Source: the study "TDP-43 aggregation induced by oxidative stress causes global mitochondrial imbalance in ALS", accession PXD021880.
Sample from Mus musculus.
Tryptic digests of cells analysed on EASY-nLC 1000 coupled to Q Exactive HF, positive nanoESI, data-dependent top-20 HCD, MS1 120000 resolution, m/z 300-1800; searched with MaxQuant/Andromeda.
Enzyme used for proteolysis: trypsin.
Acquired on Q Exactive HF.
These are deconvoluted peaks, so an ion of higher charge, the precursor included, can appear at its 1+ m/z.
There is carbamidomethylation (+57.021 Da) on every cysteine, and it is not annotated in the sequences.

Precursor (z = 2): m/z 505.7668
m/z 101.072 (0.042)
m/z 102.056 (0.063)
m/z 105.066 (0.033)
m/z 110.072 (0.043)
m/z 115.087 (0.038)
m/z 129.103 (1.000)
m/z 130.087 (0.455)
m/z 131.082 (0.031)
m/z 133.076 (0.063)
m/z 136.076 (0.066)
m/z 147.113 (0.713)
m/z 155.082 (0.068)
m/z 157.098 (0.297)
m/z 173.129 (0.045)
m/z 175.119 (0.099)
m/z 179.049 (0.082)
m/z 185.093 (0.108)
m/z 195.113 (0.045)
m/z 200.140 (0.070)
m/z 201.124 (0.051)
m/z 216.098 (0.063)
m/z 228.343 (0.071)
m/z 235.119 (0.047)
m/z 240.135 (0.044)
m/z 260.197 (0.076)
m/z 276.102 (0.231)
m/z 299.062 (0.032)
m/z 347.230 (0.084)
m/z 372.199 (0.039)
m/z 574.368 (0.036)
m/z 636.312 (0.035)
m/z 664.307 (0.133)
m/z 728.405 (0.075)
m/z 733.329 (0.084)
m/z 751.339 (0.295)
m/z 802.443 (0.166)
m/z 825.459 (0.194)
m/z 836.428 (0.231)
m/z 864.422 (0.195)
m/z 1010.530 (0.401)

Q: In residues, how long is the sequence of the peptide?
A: Residue count: 8.

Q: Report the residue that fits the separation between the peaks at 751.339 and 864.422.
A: Between the peaks lies a gap of 113.083, matching leucine or isoleucine (L/I), for which the residue mass is 113.084.

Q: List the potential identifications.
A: SQRYESLK
Est. probability: 99%

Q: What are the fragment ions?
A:
* 147.11 = y1
* 260.20 = y2
* 347.23 = y3
* 216.10 = b2
* 372.20 = b3
* 664.31 = b5
* 751.34 = b6
* 864.42 = b7
* 129.10 = y1-H2O
* 130.09 = y1-NH3
* 733.33 = b6-H2O
* 636.31 = a5
* 836.43 = a7
* 1010.53 = prec
* 101.07 = imm(Q)
* 102.06 = imm(E)
* 136.08 = imm(Y)